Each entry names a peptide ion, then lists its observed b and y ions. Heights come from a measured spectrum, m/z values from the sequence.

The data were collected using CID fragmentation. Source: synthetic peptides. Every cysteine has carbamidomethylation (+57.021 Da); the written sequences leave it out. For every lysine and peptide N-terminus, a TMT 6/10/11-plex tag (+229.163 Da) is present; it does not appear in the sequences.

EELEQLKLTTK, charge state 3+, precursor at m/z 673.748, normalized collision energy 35
mz 359.213 abund 280 [b1]
mz 376.276 abund 300 [y1]
mz 477.323 abund 400 [y2]
mz 488.255 abund 470 [b2]
mz 524.860 abund 440 [y5++]
mz 578.371 abund 740 [y3]
mz 581.402 abund 360 [y6++]
mz 601.339 abund 260 [b3]
mz 645.431 abund 950 [y7++]
mz 664.895 abund 930 [b7++]
mz 691.455 abund 730 [y4]
mz 709.953 abund 400 [y8++]
mz 721.437 abund 900 [b8++]
mz 730.382 abund 570 [b4]
mz 766.495 abund 800 [y9++]
mz 771.961 abund 510 [b9++]
mz 822.485 abund 330 [b10++]
mz 831.016 abund 1000 [y10++]
mz 858.441 abund 420 [b5]
mz 971.525 abund 260 [b6]
mz 1048.713 abund 110 [y5]
mz 1161.797 abund 30 [y6]
mz 1289.856 abund 20 [y7]
mz 1328.783 abund 30 [b7]
mz 1441.867 abund 30 [b8]

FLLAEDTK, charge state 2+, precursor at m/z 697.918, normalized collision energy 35
mz 376.276 abund 110 [y1]
mz 377.239 abund 300 [b1]
mz 477.323 abund 1000 [y2]
mz 490.323 abund 380 [b2]
mz 592.350 abund 200 [y3]
mz 603.407 abund 430 [b3]
mz 674.444 abund 230 [b4]
mz 721.393 abund 190 [y4]
mz 792.430 abund 470 [y5]
mz 803.486 abund 190 [b5]
mz 905.514 abund 360 [y6]
mz 918.513 abund 850 [b6]
mz 1018.598 abund 270 [y7]
mz 1019.561 abund 150 [b7]

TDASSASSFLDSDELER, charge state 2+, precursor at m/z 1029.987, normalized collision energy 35
mz 331.218 abund 40 [b1]
mz 417.246 abund 100 [y3]
mz 446.245 abund 400 [b2]
mz 517.282 abund 100 [b3]
mz 546.288 abund 460 [y4]
mz 604.314 abund 100 [b4]
mz 661.315 abund 30 [y5]
mz 691.346 abund 130 [b5]
mz 748.347 abund 1000 [y6]
mz 762.383 abund 140 [b6]
mz 849.415 abund 110 [b7]
mz 863.374 abund 110 [y7]
mz 936.447 abund 80 [b8]
mz 976.458 abund 110 [y8]
mz 1083.516 abund 100 [b9]
mz 1123.527 abund 80 [y9]
mz 1196.600 abund 140 [b10]
mz 1210.559 abund 90 [y10]
mz 1297.591 abund 200 [y11]
mz 1311.627 abund 860 [b11]
mz 1368.628 abund 110 [y12]
mz 1398.659 abund 40 [b12]
mz 1455.660 abund 90 [y13]
mz 1513.686 abund 320 [b13]
mz 1542.692 abund 110 [y14]
mz 1613.729 abund 320 [y15]
mz 1642.728 abund 70 [b14]
mz 1728.756 abund 60 [y16]
mz 1755.812 abund 20 [b15]
mz 1884.855 abund 110 [b16]